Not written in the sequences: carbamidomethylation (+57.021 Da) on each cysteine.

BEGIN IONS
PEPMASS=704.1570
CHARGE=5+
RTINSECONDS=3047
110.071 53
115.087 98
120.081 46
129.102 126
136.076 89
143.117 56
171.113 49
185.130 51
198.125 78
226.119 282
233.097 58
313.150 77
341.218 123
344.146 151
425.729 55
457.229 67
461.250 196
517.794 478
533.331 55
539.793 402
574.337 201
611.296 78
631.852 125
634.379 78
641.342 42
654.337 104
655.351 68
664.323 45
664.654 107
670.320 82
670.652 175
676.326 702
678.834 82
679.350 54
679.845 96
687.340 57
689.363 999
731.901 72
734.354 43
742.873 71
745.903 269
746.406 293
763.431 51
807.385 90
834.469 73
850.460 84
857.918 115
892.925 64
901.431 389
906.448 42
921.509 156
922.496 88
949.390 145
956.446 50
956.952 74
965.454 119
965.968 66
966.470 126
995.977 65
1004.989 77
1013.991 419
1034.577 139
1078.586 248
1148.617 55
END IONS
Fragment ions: b13++ (689.363), y17+++ (676.326), b10++ (517.794), y17++ (1013.991), y9++ (539.793), y15++ (901.431), y6-NH3 (746.406), internal PQ (226.119), b14++ (745.903), y9 (1078.586), b11++ (574.337), b9++ (461.250), b9 (921.509), internal LN[Deamidated]D (344.146), b10 (1034.577), y1-H2O (129.102), b12++ (631.852), y3 (341.218), y16++ (965.454), y14++ (857.918), b6 (654.337), y13++ (807.385), imm Y (136.076), b8 (850.460), y11-NH3++ (670.320), y11++ (678.834), internal PQ-CO (198.125), y5 (634.379), y17-H2O++ (1004.989), internal PQS (313.150), y16-NH3++ (956.952), y7 (834.469), y12++ (742.873), internal LLN[Deamidated]D (457.229), y15-NH3++ (892.925), b8++ (425.729), imm H (110.071), y6 (763.431), internal AL (185.130), y16-H2O++ (956.446), y3++ (171.113), imm F (120.081), b7-NH3 (734.354)
Leading candidate: KPGYHAPVALLN[Deamidated]DIPQSTEQYDPFAEHRPPK
Reliability: 0.98
Formula: C160H238N42O48
Calculated mass: 3515.7474 Da
Precursor mass error: +0.4 ppm
Explained intensity: 82%
Bonds covered: 19 of 30
Taxon: Homo sapiens
Precursor neutral mass: 3515.749 Da

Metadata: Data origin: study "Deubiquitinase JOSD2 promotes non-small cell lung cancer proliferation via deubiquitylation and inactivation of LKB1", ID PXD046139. Sample species: Homo sapiens. Protease for the digest: trypsin. Setup: Q Exactive Plus, HCD.